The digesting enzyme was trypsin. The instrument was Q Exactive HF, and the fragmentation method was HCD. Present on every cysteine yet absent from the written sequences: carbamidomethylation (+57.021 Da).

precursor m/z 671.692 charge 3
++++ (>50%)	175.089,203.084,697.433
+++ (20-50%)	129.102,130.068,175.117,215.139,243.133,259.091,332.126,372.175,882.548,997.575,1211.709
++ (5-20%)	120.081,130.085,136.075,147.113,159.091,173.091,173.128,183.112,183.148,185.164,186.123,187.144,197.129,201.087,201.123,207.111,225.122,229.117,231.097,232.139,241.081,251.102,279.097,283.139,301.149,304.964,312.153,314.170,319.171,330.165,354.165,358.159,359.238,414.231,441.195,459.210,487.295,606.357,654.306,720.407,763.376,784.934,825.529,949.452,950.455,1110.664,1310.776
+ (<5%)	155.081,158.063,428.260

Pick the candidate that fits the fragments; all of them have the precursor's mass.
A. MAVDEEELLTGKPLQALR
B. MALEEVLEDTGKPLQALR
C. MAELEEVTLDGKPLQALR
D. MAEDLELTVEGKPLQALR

Answer C: MAELEEVTLDGKPLQALR. Matched b and y ions by option: 7 for A, 9 for B, 15 for C and 11 for D.

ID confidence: firm
Ion assignments: 173.09 internal AE-CO; 173.13 internal VT-CO; 175.09 a2; 175.12 y1; 183.11 internal VT-H2O; 186.12 internal GK; 187.14 internal TL-CO; 197.13 internal TL-H2O; 201.09 internal AE; 201.12 internal VT; 203.08 b2; 215.14 internal TL; 225.12 internal EL-H2O; 229.12 internal EV; 231.10 internal EE-CO; 241.08 internal EE-H2O; 243.13 internal EL; 259.09 internal EE; 301.15 internal DGK; 312.15 internal EVT-H2O; 314.17 internal AEL; 330.17 internal EVT; 332.13 b3; 354.17 internal ELE-H2O; 358.16 internal EEV; 359.24 y3; 372.18 internal ELE; 414.23 internal LDGK; 459.21 internal EEVT; 487.30 y4; 606.36 y11 2+; 697.43 y6; 720.41 y13 2+; 784.93 y14 2+; 825.53 y7; 882.55 y8; 997.58 y9; 1110.66 y10; 1211.71 y11; 1310.78 y12